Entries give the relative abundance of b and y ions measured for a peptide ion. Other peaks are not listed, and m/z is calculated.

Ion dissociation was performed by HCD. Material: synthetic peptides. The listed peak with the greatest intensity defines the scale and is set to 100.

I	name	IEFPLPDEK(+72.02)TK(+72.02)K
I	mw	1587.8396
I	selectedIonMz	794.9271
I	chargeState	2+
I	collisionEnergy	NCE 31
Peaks
147.113 30 "y1"
243.134 100 "b2"
347.229 9 "y2"
390.202 14 "b3"
448.277 3 "y3"
487.255 8 "b4"
495.261 22 "y7++"
551.803 3 "y8++"
600.330 33 "y9++"
600.339 33 "b5"
621.816 1 "b10++"
648.393 7 "y4"
673.864 12 "y10++"
777.435 28 "y5"
812.419 1 "b7"
892.462 6 "y6"
941.461 5 "b8"
989.515 67 "y7"
1102.599 11 "y8"
1199.652 36 "y9"
END

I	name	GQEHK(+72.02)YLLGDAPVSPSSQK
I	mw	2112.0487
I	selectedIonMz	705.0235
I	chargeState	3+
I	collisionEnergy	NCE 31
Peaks
138.089 1 "y2++"
147.113 38 "y1"
186.087 14 "b2"
225.121 1 "y4++"
273.648 4 "y5++"
275.171 7 "y2"
317.164 7 "y6++"
362.203 12 "y3"
408.188 5 "b6++"
415.224 67 "y8++"
449.235 5 "y4"
464.730 17 "b7++"
521.272 13 "b8++"
546.288 59 "y5"
549.783 8 "b9++"
593.309 5 "y12++"
607.296 11 "b10++"
633.320 77 "y6"
642.815 3 "b11++"
652.305 14 "b5"
691.341 4 "b12++"
731.383 3 "y14++"
732.389 27 "y7"
815.368 32 "b6"
829.441 100 "y8"
831.441 14 "y15++"
900.479 18 "y9"
928.452 52 "b7"
964.492 6 "y17++"
1015.505 9 "y10"
1028.521 3 "y18++"
1041.536 16 "b8"
1072.527 31 "y11"
1098.558 2 "b9"
1185.611 3 "y12"
1213.585 6 "b10"
1284.622 10 "b11"
END

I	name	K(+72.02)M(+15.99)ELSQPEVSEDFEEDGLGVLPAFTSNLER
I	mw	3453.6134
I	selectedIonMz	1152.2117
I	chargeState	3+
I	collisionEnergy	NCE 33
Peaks
175.119 12 "y1"
517.767 9 "y9++"
719.368 12 "y6"
866.437 7 "y7"
937.474 6 "y8"
1034.526 100 "y9"
1147.611 38 "y10"
1246.679 9 "y11"
1303.700 22 "y12"
END

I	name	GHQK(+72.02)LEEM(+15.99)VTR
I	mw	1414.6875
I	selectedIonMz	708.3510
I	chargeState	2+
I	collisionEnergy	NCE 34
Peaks
175.119 28 "y1"
195.088 100 "b2"
276.167 8 "y2"
323.146 39 "b3"
523.262 22 "b4"
780.356 15 "y6"
893.440 25 "y7"
894.432 10 "b7"
1093.556 20 "y8"
1221.614 19 "y9"
END

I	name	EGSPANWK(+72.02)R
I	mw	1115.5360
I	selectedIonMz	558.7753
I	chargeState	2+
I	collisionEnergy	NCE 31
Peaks
175.119 42 "y1"
187.071 16 "b2"
274.103 8 "b3"
338.182 1 "y4++"
373.701 2 "y5++"
375.235 26 "y2"
422.227 100 "y6++"
465.743 8 "y7++"
556.236 1 "b6"
561.314 37 "y3"
675.357 68 "y4"
742.315 1 "b7"
746.394 39 "y5"
843.447 61 "y6"
930.479 5 "y7"
987.501 4 "y8"
END

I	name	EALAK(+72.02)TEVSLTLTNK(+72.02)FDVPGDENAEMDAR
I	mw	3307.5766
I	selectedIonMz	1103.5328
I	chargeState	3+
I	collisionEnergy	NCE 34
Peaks
175.119 25 "y1"
201.087 7 "b2"
246.156 45 "y2"
314.171 11 "b3"
492.223 12 "y4"
602.749 19 "y11++"
806.346 9 "y7"
935.389 18 "y8"
1107.437 14 "y10"
1204.490 100 "y11"
1303.558 15 "y12"
1418.585 18 "y13"
END

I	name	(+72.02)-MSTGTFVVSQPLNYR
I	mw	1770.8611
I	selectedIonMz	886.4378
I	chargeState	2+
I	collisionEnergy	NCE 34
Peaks
175.119 19 "y1"
204.069 16 "b1"
291.101 10 "b2"
338.182 14 "y2"
392.149 9 "b3"
449.170 9 "b4"
452.225 7 "y3"
550.218 20 "b5"
565.309 3 "y4"
662.356 96 "y11++"
662.362 96 "y5"
697.286 6 "b6"
790.421 25 "y6"
796.355 5 "b7"
877.453 97 "y7"
976.521 100 "y8"
1075.589 65 "y9"
1222.658 37 "y10"
1323.706 11 "y11"
1380.727 12 "y12"
END

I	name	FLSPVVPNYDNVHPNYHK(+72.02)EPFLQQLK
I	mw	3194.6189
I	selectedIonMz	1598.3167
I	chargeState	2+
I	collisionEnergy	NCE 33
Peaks
261.160 35 "b2"
348.192 45 "b3"
445.245 24 "b4"
516.314 42 "y4"
544.313 38 "b5"
873.519 100 "y7"
1002.562 28 "y8"
1277.130 36 "y20++"
1482.738 34 "b13"
1713.896 41 "y13"
END

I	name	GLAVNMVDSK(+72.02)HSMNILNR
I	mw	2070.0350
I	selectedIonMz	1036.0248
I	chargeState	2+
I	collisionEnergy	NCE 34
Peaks
171.113 57 "b2"
175.119 33 "y1"
242.150 84 "b3"
289.162 17 "y2"
341.218 13 "b4"
402.246 28 "y3"
515.330 11 "y4"
586.302 13 "b6"
629.373 21 "y5"
636.330 6 "y10++"
693.843 10 "y11++"
743.378 11 "y12++"
760.413 15 "y6"
808.898 7 "y13++"
847.445 64 "y7"
865.919 11 "y14++"
915.453 11 "y15++"
950.972 7 "y16++"
984.504 84 "y8"
1184.620 23 "y9"
1224.604 8 "b11"
1271.652 64 "y10"
1386.679 100 "y11"
1485.748 54 "y12"
1616.788 25 "y13"
1730.831 40 "y14"
1829.900 6 "y15"
END

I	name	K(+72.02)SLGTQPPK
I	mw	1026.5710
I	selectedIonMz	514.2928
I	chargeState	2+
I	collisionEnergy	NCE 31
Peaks
147.113 8 "y1"
244.166 23 "y2"
288.155 30 "b2"
314.177 1 "y6++"
341.218 100 "y3"
344.187 1 "b6++"
370.719 1 "y7++"
392.714 1 "b7++"
401.239 16 "b3"
458.261 2 "b4"
469.277 3 "y4"
559.309 2 "b5"
570.325 4 "y5"
627.346 36 "y6"
687.367 5 "b6"
740.430 46 "y7"
784.420 1 "b7"
827.462 43 "y8"
881.473 1 "b8"
END

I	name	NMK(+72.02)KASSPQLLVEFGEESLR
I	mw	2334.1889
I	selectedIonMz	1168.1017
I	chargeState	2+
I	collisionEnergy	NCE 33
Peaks
175.119 5 "y1"
288.203 2 "y2"
574.302 1 "b4"
633.320 8 "y5"
645.339 2 "b5"
690.342 8 "y6"
758.904 11 "y13++"
1178.605 21 "y10"
1291.689 9 "y11"
1419.748 10 "y12"
1498.793 3 "b13"
1516.801 100 "y13"
1603.833 56 "y14"
END

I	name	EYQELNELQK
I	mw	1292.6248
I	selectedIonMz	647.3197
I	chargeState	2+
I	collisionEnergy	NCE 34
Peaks
147.113 54 "y1"
275.171 41 "y2"
293.113 11 "b2"
372.716 3 "y6++"
388.255 47 "y3"
421.172 12 "b3"
517.298 32 "y4"
550.214 5 "b4"
631.341 82 "y5"
744.425 84 "y6"
873.468 100 "y7"
1001.526 32 "y8"
END

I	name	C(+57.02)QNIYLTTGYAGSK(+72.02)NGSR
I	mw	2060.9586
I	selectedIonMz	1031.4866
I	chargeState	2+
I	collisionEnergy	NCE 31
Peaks
175.119 34 "y1"
262.151 10 "y2"
319.172 7 "y3"
433.215 6 "y4"
506.246 3 "y9++"
516.224 1 "b4"
633.331 5 "y5"
720.363 12 "y6"
777.385 25 "y7"
848.422 22 "y8"
1011.485 7 "y9"
1051.488 4 "b9"
1068.507 71 "y10"
1169.555 36 "y11"
1270.602 77 "y12"
1383.686 100 "y13"
1546.750 66 "y14"
END

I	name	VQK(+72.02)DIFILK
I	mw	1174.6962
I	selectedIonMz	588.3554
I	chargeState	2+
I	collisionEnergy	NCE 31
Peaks
147.113 88 "y1"
228.134 69 "b2"
260.197 49 "y2"
317.220 8 "y5++"
373.281 18 "y3"
402.219 2 "b6++"
458.761 1 "b7++"
474.792 2 "y7++"
520.349 23 "y4"
538.821 20 "y8++"
543.277 22 "b4"
633.433 22 "y5"
656.361 9 "b5"
803.430 10 "b6"
916.514 4 "b7"
948.576 100 "y7"
1076.635 8 "y8"
END